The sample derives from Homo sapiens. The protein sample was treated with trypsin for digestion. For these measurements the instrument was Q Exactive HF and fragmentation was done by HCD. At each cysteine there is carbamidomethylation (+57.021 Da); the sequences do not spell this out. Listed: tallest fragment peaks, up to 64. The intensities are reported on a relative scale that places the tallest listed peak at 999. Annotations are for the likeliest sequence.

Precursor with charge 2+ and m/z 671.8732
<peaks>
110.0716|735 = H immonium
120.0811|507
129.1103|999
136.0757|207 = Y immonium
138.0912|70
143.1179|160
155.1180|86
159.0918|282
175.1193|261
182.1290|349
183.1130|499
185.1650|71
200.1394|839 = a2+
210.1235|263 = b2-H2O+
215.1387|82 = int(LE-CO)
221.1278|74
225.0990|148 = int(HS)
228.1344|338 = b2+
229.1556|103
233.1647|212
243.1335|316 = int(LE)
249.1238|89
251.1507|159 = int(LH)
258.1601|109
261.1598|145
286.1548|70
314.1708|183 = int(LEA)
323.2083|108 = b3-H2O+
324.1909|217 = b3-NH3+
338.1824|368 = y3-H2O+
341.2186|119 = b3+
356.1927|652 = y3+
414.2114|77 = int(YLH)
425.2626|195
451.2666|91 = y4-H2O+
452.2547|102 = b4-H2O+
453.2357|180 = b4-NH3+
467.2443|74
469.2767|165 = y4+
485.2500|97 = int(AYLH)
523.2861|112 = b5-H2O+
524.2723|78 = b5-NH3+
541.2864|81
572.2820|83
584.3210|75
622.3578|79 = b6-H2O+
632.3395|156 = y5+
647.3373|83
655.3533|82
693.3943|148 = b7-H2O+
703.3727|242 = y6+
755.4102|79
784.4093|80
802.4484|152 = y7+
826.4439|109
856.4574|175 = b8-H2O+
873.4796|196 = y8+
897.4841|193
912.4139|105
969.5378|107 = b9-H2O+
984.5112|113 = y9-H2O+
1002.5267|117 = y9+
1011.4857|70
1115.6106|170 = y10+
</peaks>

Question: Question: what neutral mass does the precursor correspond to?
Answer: That works out to 1341.732 Da: (m/z − 1.00728) × 2.

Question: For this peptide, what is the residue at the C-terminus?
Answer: It is leucine or isoleucine (L/I).

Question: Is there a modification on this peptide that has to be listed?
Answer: None to report.

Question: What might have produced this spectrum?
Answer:
1. QVLEAVAYLHSL	high

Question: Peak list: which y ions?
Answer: y3, y4, y5, y6, y7, y8, y9 and y10.

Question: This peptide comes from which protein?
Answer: CaM kinase-like vesicle-associated protein (CAMKV, Q8NCB2), residues 128 to 139.

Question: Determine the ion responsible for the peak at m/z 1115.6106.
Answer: mz=1115.6106; ion=y10+; description=the last 10 residues (LEAVAYLHSL), charge 1+